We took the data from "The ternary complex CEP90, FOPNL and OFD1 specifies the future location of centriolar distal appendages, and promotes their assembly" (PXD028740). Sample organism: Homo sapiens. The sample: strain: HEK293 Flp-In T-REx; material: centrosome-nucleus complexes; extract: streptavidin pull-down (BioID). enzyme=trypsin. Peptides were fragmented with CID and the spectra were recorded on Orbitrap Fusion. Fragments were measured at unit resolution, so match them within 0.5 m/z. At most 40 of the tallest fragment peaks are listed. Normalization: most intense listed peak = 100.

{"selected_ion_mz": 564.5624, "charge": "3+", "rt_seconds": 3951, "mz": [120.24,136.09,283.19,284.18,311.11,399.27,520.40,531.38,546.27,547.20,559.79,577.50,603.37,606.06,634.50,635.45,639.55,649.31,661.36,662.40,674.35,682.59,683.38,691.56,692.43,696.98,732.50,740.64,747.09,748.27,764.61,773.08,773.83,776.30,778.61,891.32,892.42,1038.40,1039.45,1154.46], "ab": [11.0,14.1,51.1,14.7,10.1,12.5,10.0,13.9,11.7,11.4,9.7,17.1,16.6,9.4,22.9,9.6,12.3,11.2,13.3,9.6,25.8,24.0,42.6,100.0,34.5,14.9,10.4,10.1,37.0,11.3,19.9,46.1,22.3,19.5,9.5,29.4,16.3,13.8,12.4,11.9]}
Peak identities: y3 = 399.27, y4 = 546.27, y5 = 661.36, y6 = 776.30, y7 = 891.32, y8 = 1038.40, y9++ = 577.50, y10++ = 634.50, y11++ = 691.56, y12++ = 773.08, b2 = 311.11, a2 = 283.19, Imm-Y = 136.09, y7 isotope = 892.42
Interpretation: FYNNDFDDDFSHR
Match probability: 0.99
PTMs: none
Elemental formula: C75H94N20O26
Precursor error: +0.3 ppm
Bond coverage: 10 of 12
Protein's organism: Homo sapiens
Order not shown by the fragments: S11-R13